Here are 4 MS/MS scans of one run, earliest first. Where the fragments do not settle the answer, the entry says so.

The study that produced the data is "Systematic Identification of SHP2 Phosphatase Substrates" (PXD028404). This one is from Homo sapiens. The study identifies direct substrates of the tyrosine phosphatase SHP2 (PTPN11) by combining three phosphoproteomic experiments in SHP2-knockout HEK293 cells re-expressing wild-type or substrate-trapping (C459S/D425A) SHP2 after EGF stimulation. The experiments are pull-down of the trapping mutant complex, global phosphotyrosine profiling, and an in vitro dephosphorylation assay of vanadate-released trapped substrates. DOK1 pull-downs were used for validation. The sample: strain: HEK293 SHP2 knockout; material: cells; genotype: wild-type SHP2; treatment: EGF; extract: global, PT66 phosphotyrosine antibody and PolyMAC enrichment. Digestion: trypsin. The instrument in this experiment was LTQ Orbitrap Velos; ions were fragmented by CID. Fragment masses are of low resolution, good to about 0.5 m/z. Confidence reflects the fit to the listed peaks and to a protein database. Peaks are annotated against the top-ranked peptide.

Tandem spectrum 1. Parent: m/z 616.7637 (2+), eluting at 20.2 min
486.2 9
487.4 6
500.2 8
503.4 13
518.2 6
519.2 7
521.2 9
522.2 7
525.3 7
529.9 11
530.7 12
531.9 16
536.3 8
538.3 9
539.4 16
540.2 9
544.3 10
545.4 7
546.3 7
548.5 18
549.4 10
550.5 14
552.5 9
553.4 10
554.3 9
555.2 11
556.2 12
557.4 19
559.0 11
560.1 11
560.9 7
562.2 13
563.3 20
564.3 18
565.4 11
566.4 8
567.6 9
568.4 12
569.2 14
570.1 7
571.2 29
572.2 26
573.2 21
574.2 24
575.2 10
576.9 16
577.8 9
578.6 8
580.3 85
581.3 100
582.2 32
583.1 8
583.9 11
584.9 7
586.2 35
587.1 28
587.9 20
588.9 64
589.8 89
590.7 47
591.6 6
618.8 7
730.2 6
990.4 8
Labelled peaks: 486.2 = b3, 503.4 = y4, 730.2 = b5, 990.4 = y7
Best candidate: NKY(ph)EDEINK, 0.90
Modified residues: phosphorylation on Y3; Calculated monoisotopic mass: 1231.5122 Da

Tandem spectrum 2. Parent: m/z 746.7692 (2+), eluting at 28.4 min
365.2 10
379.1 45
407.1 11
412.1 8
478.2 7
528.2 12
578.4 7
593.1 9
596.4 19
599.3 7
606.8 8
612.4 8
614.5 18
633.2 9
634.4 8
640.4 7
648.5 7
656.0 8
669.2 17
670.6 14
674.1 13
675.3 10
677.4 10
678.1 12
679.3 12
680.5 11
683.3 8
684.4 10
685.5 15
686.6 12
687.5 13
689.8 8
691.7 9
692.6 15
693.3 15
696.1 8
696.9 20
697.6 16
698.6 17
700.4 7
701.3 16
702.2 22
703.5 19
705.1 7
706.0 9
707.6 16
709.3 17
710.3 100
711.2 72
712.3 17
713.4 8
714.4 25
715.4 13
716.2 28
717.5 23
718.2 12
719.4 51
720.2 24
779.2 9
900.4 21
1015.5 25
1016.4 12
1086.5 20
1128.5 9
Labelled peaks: 365.2 = y3, 379.1 = a2, 407.1 = b2, 478.2 = b3, 528.2 = y4, 593.1 = b4, 599.3 = y5, 714.4 = y6, 715.4 = y6 13C, 779.2 = b6, 900.4 = y8, 1015.5 = y9, 1016.4 = y9 13C, 1086.5 = y10, 1128.5 = b9
Best candidate: YY(ph)ADGEDAYAM(ox)K, 0.70; Y(ph)YADGEDAYAM(ox)K, 0.25

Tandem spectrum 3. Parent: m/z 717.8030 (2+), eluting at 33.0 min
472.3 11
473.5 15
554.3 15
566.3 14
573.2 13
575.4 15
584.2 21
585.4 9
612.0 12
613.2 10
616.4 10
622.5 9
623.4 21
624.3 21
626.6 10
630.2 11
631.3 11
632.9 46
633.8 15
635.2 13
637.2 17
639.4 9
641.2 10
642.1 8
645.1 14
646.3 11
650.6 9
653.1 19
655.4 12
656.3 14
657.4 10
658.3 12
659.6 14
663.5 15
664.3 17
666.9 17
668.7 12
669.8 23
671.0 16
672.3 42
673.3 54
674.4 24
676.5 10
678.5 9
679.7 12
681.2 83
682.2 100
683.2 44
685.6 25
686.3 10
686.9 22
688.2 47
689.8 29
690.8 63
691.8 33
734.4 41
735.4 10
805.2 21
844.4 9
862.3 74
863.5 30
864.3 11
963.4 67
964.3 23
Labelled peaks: 472.3 = b4, 573.2 = b5, 630.2 = b6, 632.9 = y10(2+) or y4, 734.4 = y5, 735.4 = y5 13C, 805.2 = y6, 862.3 = y7, 863.5 = y7 13C, 963.4 = y8, 964.3 = y8 13C
Best candidate: VADWTGATY(ph)QDK, 0.70; VADWTGAT(ph)YQDK, 0.30

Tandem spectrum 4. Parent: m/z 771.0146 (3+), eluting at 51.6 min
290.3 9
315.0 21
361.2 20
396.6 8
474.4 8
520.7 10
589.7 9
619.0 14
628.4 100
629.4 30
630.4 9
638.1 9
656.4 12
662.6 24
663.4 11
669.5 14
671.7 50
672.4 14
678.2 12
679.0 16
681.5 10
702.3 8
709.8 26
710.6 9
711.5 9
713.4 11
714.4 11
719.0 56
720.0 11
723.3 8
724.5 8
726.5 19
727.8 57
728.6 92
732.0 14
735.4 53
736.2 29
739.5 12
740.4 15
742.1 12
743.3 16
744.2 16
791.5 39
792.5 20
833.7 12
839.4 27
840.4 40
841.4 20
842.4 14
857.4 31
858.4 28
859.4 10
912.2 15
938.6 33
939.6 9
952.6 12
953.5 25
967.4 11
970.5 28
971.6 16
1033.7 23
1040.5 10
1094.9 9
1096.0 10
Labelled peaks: 290.3 = y2, 315.0 = y6(2+), 361.2 = y3, 474.4 = y4, 628.4 = y6, 629.4 = y6 13C, 671.7 = y13(2+), 719.0 = y14-H2O(2+), 727.8 = y14(2+), 791.5 = y7, 792.5 = y7 13C, 839.4 = b7-H2O, 857.4 = b7, 938.6 = y8, 939.6 = y8 13C, 970.5 = b8, 971.6 = b8 13C, 1040.5 = b9-NH3
Best candidate: DLY(ph)ANTVLSGGTTM(ox)YPGIADR, 0.90
Modified residues: phosphorylation on Y3 and oxidation on M14; Calculated monoisotopic mass: 2310.0239 Da